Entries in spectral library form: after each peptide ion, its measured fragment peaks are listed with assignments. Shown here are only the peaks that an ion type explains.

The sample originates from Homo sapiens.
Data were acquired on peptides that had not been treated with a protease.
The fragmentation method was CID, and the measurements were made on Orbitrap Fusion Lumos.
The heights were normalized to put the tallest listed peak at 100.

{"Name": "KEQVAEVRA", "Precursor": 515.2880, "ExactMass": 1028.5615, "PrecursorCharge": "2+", "masses": [345.224, 545.305, 901.473, 772.433, 685.353, 644.371, 369.174], "heights": [100, 68, 66, 57, 26, 18, 15], "assignment": ["y3", "y5", "y8", "y7", "b6", "y6", "b3-NH3"]}
Conf.: 99%

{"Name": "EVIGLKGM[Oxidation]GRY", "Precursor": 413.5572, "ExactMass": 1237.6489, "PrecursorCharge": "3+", "masses": [364.181, 449.234, 494.297, 337.520, 505.776, 381.213, 324.191, 420.723, 529.290, 229.118, 395.203, 201.123], "heights": [100, 38, 31, 19, 11, 11, 7, 3, 2, 2, 1, 1], "assignment": ["y6(2+)", "y8(2+)", "b5-H2O", "y9(3+)", "y9(2+)", "b4-H2O", "b3-H2O", "y7(2+)", "b10(2+)", "b2", "y3", "a2"]}
Conf.: 99%